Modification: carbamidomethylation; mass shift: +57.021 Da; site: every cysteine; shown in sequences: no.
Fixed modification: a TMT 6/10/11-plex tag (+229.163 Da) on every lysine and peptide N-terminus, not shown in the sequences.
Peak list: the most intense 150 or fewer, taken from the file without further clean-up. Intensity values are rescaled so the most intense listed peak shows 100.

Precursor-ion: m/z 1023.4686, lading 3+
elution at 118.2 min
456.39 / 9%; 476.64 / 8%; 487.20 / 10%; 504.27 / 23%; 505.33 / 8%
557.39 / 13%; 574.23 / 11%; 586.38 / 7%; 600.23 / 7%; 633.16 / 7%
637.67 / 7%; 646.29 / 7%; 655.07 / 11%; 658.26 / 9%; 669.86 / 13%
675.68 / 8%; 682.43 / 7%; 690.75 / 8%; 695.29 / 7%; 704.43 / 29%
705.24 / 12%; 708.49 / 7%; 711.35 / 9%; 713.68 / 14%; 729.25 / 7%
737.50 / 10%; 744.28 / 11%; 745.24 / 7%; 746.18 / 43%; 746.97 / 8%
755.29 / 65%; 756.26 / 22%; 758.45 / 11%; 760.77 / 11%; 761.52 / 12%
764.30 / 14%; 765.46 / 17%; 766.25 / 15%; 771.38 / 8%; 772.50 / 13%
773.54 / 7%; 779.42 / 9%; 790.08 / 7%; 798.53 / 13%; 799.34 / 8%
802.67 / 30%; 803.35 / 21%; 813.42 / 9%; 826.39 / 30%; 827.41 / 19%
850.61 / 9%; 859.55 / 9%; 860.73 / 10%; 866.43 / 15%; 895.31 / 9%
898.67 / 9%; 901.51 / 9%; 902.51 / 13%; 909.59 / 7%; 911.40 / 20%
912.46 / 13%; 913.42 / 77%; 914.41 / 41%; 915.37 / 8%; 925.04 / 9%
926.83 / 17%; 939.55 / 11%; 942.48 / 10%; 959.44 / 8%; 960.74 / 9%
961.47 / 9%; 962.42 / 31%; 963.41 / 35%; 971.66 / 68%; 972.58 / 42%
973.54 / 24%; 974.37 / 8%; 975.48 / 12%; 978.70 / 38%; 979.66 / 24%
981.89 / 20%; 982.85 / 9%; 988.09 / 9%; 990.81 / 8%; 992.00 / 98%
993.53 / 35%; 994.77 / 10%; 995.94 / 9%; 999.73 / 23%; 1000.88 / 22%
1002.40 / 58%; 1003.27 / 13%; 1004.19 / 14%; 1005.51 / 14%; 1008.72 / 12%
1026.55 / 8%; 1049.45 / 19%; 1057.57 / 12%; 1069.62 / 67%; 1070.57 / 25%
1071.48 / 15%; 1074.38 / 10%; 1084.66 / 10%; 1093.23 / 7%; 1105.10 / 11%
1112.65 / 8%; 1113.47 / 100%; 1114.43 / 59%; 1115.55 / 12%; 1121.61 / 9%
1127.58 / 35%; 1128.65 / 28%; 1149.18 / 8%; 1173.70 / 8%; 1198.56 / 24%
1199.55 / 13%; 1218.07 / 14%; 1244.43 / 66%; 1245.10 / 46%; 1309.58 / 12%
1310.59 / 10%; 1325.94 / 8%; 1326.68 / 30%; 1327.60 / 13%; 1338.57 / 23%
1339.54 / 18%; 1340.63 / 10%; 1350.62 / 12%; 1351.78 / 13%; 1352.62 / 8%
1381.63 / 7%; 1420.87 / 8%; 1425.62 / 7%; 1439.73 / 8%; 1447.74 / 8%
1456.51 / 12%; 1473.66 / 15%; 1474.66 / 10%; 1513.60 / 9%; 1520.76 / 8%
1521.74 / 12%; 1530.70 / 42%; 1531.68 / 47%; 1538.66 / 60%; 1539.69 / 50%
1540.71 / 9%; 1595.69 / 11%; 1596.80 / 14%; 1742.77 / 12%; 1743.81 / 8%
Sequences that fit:
* CNPYM[Oxidation]DSPQSIGFQATISAPHMHAY (prob. 0.99)
Modified residues: oxidation on M5
Calculated monoisotopic mass: 3067.3829 Da
Mass error: +0.3 ppm
Cleavages seen: 17 of 24
Protein: Protein-L-isoaspartate(D-aspartate) O-methyltransferase (PCMT1, P22061)
Location: 43-67
Observed mass: 3067.384 Da
Termini: one end was not made by the enzyme
Annotated peaks: 658.26 -> y5, 755.29 -> y6, 826.39 -> y7, 913.42 -> y8, 1026.55 -> y9, 1127.58 -> y10, 1198.56 -> y11, 1326.68 -> y12, 1473.66 -> y13, 737.50 -> y13^2, 1530.70 -> y14, 978.70 -> y18^2, 504.27 -> b2, 764.30 -> b4, 911.40 -> b5, 1113.47 -> b7, 1338.57 -> b9, 1425.62 -> b10, 1538.66 -> b11, 1595.69 -> b12, 798.53 -> b12^2, 1742.77 -> b13, 971.66 -> b15^2, 963.41 -> b24^3, 487.20 -> b2-NH3, 1520.76 -> b11-H2O, 962.42 -> b15-H2O^2, 1069.62 -> b17-H2O^2, 505.33 -> b2 13C, 756.26 -> y6 13C, 827.41 -> y7 13C, 912.46 -> b5 13C, 914.41 -> y8 13C, 1114.43 -> b7 13C, 1128.65 -> y10 13C, 1199.55 -> y11 13C, 1327.60 -> y12 13C, 1339.54 -> b9 13C, 1474.66 -> y13 13C, 1531.68 -> y14 13C, 1539.69 -> b11 13C, 1743.81 -> b13 13C

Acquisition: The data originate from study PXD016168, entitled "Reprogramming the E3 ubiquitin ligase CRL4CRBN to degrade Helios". The material is from Homo sapiens. Sample conditions: run type: fraction series; strain: Jurkat; material: cells; health: T-cell acute lymphoblastic leukemia cell line; time: 4 hours; tmt channels: vehicle (DMSO) x3, ALV1 1 µM, ALV2 1 µM; fraction: 3. Digestion protease: trypsin. The instrument was Orbitrap Fusion Lumos, and the fragmentation method was CID. Low-resolution MS/MS; allow 0.5 m/z on fragment masses.